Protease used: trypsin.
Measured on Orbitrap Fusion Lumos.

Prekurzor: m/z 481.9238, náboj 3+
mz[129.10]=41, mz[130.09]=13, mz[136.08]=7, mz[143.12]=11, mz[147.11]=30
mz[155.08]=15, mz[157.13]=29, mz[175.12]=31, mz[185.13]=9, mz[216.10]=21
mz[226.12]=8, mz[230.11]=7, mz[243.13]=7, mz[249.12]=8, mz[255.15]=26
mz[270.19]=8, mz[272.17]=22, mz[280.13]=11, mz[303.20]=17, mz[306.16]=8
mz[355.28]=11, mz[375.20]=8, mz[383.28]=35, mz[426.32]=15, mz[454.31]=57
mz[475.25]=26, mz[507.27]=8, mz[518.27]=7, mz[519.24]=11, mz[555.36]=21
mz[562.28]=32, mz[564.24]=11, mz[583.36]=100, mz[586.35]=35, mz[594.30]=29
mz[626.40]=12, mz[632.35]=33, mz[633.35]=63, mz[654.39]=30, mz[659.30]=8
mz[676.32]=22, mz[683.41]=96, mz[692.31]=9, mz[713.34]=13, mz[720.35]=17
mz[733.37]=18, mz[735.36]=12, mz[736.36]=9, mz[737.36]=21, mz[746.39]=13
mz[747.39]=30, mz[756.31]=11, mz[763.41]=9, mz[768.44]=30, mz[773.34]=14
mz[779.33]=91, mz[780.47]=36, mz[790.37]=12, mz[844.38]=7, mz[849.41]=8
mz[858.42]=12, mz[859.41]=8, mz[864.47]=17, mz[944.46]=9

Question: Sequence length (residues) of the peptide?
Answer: A total of 14 residues.

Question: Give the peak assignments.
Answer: b5 at 583.36 | b4 at 454.31 | y1-H2O at 129.10 | b3 at 383.28 | y6 at 562.28 | y1 at 147.11 | b7 at 768.44 | b6 at 654.39 | y5 at 475.25 | y7 at 676.32 | a5 at 555.36 | y3 at 303.20 | b8-H2O at 864.47 | a4 at 426.32 | y8-NH3 at 773.34 | y1-NH3 at 130.09 | y8 at 790.37 | a6 at 626.40 | a3 at 355.28 | y7-NH3 at 659.30 | b2 at 270.19 | y9-NH3 at 844.38

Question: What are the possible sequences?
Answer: RILAEANNSGDGVK
Probability correct: 99%

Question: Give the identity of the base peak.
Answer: The ion b5 accounts for m/z 583.36: the first 5 residues (RILAE), charge 1+.

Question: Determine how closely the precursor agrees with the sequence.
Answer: The mass error is +1.3 ppm, as the calculated m/z is 481.9232.